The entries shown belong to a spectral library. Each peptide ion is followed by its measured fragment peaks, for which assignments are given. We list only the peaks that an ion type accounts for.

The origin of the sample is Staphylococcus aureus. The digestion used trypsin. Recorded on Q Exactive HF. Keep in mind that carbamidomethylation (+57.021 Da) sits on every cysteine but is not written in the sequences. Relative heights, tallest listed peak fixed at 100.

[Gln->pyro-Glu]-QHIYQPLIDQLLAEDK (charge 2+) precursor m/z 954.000
136.08 4 imm. Y
147.11 2 y1
183.15 3 internal-PL-CO
211.14 5 internal-PL
221.10 23 a2
226.12 1 internal-QP
244.09 5 internal-DQ
244.13 1 y2-H2O
249.10 100 b2
249.16 2 internal-IY-CO
262.14 7 y2
277.15 2 internal-IY
292.13 3 internal-YQ
324.23 3 internal-PLI
334.19 11 a3
357.18 8 internal-IDQ
362.18 57 b3
373.17 4 y3-H2O
391.18 2 y3
405.21 2 internal-IYQ
439.26 7 internal-PLID
462.22 8 y4
470.26 5 internal-LIDQ
497.25 11 a4
525.25 16 b4
542.27 8 internal-HIYQ
567.31 8 internal-PLIDQ
575.30 8 y5
625.31 2 a5
653.30 13 b5
680.40 9 internal-PLIDQL
688.39 4 y6
799.42 4 y7-NH3
816.45 4 y7
863.44 2 b7
931.47 6 y8
1044.56 3 y9
1157.64 1 y10
1219.61 1 b10
1254.69 20 y11
1365.73 4 y12-NH3
1545.82 2 y13
How sure: 99%

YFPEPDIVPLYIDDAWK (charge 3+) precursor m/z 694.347
147.11 50 y1
159.09 55 imm. W
283.14 65 a2
302.10 28 internal-DDA
326.17 100 internal-PDI
333.19 33 y2
374.21 33 internal-PLY
404.23 25 y3
425.24 25 internal-PDIV
439.18 63 internal-PEPD
519.26 27 y4
552.26 34 internal-PEPDI
634.28 35 b5
651.33 25 internal-PEPDIV
747.37 47 y6
910.43 62 y7
1023.52 25 y8
1120.57 54 y9
How sure: 99%

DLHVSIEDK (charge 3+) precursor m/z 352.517
84.05 14 imm. E-H2O
84.08 51 imm. K-NH3
86.10 100 imm. L/I
88.04 21 a1
101.11 3 imm. K
102.06 11 imm. E
110.07 60 imm. H
129.10 39 y1-H2O
130.09 40 y1-NH3
147.11 44 y1
187.09 3 y3-H2O^2
201.12 19 a2
209.14 9 internal-HV-CO
223.16 4 internal-LH-CO
237.13 11 internal-HV
244.13 5 y2-H2O
245.11 5 y2-NH3
251.15 10 internal-LH
262.14 31 y2
306.16 13 internal-HVS-H2O
324.17 4 internal-HVS
348.17 11 b3-H2O
366.18 36 b3
373.17 49 y3-H2O
391.18 10 y3
437.25 4 a4
447.24 4 b4-H2O
465.25 8 b4
504.27 3 y4
534.27 6 b5-H2O
552.28 5 b5
591.30 3 y5
How sure: 99%

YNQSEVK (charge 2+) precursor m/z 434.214
72.08 10 imm. V
84.05 6 imm. E-H2O
84.08 26 imm. K-NH3
102.06 5 imm. E
129.10 31 y1-H2O
130.09 16 y1-NH3
136.08 100 imm. Y
147.11 21 y1
246.18 11 y2
261.09 4 b2-NH3
357.21 3 y3-H2O
462.26 5 y4
573.29 3 y5-NH3
704.36 3 y6
How sure: 95%